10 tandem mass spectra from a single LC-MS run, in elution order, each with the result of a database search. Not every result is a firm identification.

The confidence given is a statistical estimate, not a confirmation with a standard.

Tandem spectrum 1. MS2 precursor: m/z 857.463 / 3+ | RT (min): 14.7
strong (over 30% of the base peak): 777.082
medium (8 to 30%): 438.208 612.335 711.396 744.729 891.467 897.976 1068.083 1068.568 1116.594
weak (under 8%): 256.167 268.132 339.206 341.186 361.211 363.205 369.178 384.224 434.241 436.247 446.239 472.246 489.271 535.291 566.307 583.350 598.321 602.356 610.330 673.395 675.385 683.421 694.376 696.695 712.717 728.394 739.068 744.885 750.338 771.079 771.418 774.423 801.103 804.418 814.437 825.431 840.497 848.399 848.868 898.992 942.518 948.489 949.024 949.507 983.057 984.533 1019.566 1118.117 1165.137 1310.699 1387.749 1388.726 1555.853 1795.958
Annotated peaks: 339.21 is b(4), 341.19 is int PAAT, 363.21 is int APPP, 369.18 is int PAAE, 434.24 is int PPPAA, 436.25 is b(5), 438.21 is y(4), 446.24 is y(8)++, 535.29 is int PPPAAT, 566.31 is y(5), 610.33 is y(11)++, 675.39 is b(8), 694.38 is y(13)++, 777.08 is y(24)+++, 891.47 is y(8), 897.98 is y(18)++, 948.49 is y(19)++, 1019.57 is y(9), 1068.08 is y(22)++, 1116.59 is y(23)++, 1165.14 is y(24)++, 1387.75 is y(13), 1555.85 is y(15)
Candidates, best first:
* VAAPPPAATPAAPAPAAEKPVEKPGHQ: 0.90
Calculated mass: 2569.3653 Da; Bond coverage: 12 of 26; Taxon: Myxococcus xanthus

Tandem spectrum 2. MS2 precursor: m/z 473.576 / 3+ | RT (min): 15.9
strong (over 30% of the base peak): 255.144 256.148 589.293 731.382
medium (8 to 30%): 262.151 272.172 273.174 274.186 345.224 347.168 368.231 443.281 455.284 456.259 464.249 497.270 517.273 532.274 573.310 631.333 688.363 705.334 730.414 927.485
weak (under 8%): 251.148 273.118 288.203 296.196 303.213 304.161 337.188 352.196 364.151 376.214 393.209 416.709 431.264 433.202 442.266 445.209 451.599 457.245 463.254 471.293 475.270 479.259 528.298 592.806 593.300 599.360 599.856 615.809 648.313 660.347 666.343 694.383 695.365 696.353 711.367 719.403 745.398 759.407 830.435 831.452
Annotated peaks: 288.20 is y(2), 345.22 is y(3), 364.15 is b(3), 368.23 is int KPAA, 456.26 is y(4)-H2O, 457.25 is y(4)-NH3, 464.25 is y(9)++, 528.30 is y(10)++, 589.29 is b(5), 592.81 is y(11)++, 660.35 is b(6), 666.34 is y(12)++, 688.36 is y(6), 731.38 is b(7), 759.41 is y(7), 830.44 is b(8), 927.49 is y(9)
Candidates, best first:
* SFEKPAAVDEGLR: 0.90
Calculated mass: 1417.7201 Da; Bond coverage: 10 of 12; Taxon: Myxococcus xanthus

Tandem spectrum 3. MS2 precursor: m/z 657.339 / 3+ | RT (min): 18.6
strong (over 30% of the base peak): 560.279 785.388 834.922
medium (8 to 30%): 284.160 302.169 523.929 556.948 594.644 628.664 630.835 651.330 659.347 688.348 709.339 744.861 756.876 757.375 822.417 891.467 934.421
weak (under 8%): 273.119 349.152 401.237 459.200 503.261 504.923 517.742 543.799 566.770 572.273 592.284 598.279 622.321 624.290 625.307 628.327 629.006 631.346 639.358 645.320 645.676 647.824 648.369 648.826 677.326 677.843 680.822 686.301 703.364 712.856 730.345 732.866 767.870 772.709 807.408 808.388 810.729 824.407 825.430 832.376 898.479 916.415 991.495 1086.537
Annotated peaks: -
Candidates, best first: not identified

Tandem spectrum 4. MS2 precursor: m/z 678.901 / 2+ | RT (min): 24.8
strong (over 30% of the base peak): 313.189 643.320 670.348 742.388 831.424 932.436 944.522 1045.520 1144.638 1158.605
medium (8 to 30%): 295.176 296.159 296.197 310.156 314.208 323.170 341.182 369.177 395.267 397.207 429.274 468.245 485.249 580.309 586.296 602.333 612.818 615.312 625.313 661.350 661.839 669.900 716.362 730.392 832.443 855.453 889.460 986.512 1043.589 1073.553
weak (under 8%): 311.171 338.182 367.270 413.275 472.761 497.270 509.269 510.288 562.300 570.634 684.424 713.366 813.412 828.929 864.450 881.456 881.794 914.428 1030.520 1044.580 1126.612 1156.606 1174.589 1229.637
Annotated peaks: 296.20 is b(3)-H2O, 314.21 is b(3), 395.27 is b(4)-H2O, 413.28 is b(4), 472.76 is y(6)++, 602.33 is y(3), 669.90 is precursor-H2O++, 713.37 is y(4)-NH3, 730.39 is y(4), 944.52 is y(6), 1043.59 is y(7), 1144.64 is y(8)
Candidates, best first:
* VLTVLTQK[+226.0776]TK: 0.85
Calculated mass: 1355.7847 Da; Bond coverage: 5 of 9; Taxon: Myxococcus xanthus

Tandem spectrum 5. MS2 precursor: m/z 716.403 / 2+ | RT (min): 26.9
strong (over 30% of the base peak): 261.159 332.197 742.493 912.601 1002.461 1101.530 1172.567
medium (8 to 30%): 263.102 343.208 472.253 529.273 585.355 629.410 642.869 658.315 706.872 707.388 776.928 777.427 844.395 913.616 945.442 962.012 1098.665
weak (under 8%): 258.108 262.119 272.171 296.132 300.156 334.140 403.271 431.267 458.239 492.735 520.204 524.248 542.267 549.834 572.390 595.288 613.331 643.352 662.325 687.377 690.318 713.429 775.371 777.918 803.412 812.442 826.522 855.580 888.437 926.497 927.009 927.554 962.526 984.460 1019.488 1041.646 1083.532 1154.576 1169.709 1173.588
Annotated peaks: 258.11 is int AGE, 263.10 is b(2), 300.16 is int EGI, 334.14 is b(3), 520.20 is b(5), 549.83 is y(11)++, 572.39 is y(5), 585.36 is y(12)++, 629.41 is y(6), 642.87 is y(13)++, 690.32 is b(7), 742.49 is y(7), 855.58 is y(8), 912.60 is y(9), 1041.65 is y(10), 1098.67 is y(11), 1169.71 is y(12)
Candidates, best first:
* FN[+0.9840]AGEGIIGGVLKR: 0.99
Calculated mass: 1430.7882 Da; Bond coverage: 9 of 13

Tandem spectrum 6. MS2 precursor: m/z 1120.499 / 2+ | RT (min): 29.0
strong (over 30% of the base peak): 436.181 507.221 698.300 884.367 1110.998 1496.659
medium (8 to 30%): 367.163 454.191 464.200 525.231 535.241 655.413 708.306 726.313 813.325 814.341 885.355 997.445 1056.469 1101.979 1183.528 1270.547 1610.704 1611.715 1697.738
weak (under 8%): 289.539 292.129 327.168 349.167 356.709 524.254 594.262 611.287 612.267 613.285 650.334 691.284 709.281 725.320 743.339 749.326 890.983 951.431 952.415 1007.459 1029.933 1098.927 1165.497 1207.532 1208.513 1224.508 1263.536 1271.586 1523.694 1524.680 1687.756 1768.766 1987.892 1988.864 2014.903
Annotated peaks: 327.17 is b(3), 349.17 is y(3), 367.16 is b(4)-NH3, 454.19 is b(5)-NH3, 464.20 is y(4), 524.25 is b(6)-H2O, 525.23 is b(6)-NH3, 535.24 is y(5), 611.29 is b(7)-H2O, 612.27 is b(7)-NH3, 698.30 is y(6), 725.32 is b(8)-H2O, 726.31 is b(8)-NH3, 743.34 is b(8), 813.33 is y(7), 884.37 is y(8), 951.43 is b(10)-H2O, 952.42 is b(10)-NH3, 997.45 is y(9), 1056.47 is b(11), 1111.00 is precursor-H2O++, 1183.53 is y(10), 1270.55 is y(11), 1496.66 is y(13), 1523.69 is b(15)-H2O, 1524.68 is b(15)-NH3, 1610.70 is y(14), 1611.72 is y(14) iso1, 1687.76 is b(16)-NH3, 1697.74 is y(15), 1768.77 is y(16)
Candidates, best first:
* QPTGSASNPESWLADYADDSK via the M+1 peak: 0.99
Calculated mass: 2237.9713 Da; Bond coverage: 14 of 20; Taxon: Myxococcus xanthus

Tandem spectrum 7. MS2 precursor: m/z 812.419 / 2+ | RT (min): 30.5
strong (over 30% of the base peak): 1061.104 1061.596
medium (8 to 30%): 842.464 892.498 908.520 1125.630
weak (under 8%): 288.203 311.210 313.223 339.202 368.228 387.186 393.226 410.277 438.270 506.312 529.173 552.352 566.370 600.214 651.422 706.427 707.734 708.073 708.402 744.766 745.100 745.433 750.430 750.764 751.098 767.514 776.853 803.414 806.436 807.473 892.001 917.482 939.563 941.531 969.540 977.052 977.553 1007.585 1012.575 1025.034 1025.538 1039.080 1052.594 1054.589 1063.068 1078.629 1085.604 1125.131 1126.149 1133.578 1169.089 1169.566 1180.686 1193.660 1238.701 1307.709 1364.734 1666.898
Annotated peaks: 393.23 is y(3), 506.31 is y(4), 529.17 is b(6)-NH3, 600.21 is b(7)-NH3, 706.43 is y(6), 803.41 is precursor-H2O++, 807.47 is y(7), 908.52 is y(8), 1007.59 is y(9), 1061.60 is y(10)-NH3, 1078.63 is y(10), 1193.66 is y(11), 1307.71 is y(12), 1364.73 is y(13)
Candidates, best first:
* AGMGNDAVTTSLLAFR: 0.90
Calculated mass: 1622.8086 Da; Bond coverage: 10 of 15; Taxon: Myxococcus xanthus

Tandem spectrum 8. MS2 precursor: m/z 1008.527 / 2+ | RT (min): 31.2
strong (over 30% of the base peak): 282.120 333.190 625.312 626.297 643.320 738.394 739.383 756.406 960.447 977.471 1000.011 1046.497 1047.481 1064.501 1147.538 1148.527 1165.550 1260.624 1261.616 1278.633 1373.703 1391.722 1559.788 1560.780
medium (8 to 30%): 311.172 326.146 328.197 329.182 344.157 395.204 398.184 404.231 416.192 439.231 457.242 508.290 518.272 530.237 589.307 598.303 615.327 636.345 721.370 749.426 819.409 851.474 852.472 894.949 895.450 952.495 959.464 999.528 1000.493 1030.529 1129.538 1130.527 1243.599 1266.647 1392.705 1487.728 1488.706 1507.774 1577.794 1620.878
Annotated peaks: 282.12 is b(3), 395.20 is b(4), 508.29 is b(5), 625.31 is y(11)-NH3++, 636.35 is b(6), 749.43 is b(7), 999.53 is precursor-NH3++, 1266.65 is y(11), 1507.77 is y(13), 1620.88 is y(14)
Candidates, best first:
* SGHIIQLSTQSLLM[+15.9949]DSIR via the M+1 peak: 0.20
* DLPDIALLAM[+15.9949]AREIDSTR: 0.05

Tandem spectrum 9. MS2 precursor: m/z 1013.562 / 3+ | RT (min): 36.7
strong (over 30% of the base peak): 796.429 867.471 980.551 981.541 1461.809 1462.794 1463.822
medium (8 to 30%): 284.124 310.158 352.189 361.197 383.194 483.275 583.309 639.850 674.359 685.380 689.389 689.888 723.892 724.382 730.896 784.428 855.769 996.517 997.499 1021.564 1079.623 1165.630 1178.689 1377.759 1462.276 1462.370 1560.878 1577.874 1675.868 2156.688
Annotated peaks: 284.12 is int PAD, 383.19 is int PADV, 583.31 is b(9)++, 639.85 is b(10)++, 689.39 is b(11)++, 689.89 is b(11)++ iso1, 723.89 is b(12)-H2O++, 724.38 is b(12)-NH3++, 796.43 is y(7), 867.47 is y(8), 980.55 is y(9), 1021.56 is b(18)-NH3++, 1079.62 is y(10), 1178.69 is y(11), 1377.76 is b(11), 1461.81 is y(14), 1577.87 is b(13)
Candidates, best first:
* KSPAVQAEK[+226.0776]LVSIPADVVLAPQVEAPR: 0.25
* K[+226.0776]SPAVQAEKLVSIPADVVLAPQVEAPR: 0.10
The doubt is over which residue is modified.

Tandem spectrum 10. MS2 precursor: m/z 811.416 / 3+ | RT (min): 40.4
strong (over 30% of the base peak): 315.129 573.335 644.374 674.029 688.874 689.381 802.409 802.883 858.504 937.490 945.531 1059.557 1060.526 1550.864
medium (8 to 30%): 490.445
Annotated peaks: 315.13 is b(3), 573.34 is y(5), 644.37 is y(6), 858.50 is y(8), 937.49 is y(17)++, 945.53 is y(9), 1059.56 is y(19)++
Candidates, best first:
* ANEPFSDQDEKLLSTIAGEVLR: 0.90
Calculated mass: 2431.2231 Da; Bond coverage: 6 of 21

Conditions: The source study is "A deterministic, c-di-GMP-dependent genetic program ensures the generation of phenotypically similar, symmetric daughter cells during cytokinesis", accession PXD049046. The biological material was derived from Myxococcus xanthus. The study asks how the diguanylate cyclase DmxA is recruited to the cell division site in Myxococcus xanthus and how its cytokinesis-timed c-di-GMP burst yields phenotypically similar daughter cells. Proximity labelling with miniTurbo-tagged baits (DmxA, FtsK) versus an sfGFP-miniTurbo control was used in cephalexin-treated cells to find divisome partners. Sample details: material: cells; treatment: biotin 100 µM and cephalexin 35 µg/ml; time: 4 h; medium: 1% CTT liquid medium; extract: streptavidin enrichment of biotinylated proteins, on-bead tryptic digest. Proteins were cut into peptides with trypsin. Instrument and fragmentation method: Orbitrap Exploris 480, HCD.